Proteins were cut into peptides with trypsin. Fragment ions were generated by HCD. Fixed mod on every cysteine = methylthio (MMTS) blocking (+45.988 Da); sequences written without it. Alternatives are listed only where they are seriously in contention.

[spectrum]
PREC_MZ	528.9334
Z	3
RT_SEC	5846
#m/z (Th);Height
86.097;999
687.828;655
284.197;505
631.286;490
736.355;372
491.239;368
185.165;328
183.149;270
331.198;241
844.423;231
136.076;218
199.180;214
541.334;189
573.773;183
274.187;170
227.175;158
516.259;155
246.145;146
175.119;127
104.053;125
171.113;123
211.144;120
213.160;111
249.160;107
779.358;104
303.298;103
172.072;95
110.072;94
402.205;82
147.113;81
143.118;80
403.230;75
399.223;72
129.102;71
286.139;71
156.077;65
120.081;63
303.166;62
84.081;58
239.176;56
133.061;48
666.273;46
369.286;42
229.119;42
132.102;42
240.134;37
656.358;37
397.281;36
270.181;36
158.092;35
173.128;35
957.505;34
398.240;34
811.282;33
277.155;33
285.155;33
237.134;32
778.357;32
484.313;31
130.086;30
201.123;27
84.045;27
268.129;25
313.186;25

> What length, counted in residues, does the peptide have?
13 residues in total.

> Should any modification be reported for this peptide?
No modification to report.

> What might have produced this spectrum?
LPLDDLDREDEVR
Probability correct: 0.99

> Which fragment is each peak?
* 84.045 = E-H2O immonium
* 86.097 = L/I immonium
* 158.092 = y1-NH3+
* 175.119 = y1+
* 183.149 = a2+
* 201.123 = int LD-CO
* 211.144 = b2+
* 229.119 = int LD
* 274.187 = y2+
* 402.205 = y6++
* 403.230 = y3+
* 491.239 = y12+++
* 516.259 = y8++
* 573.773 = y9++
* 631.286 = y10++
* 687.828 = y11++
* 736.355 = y12++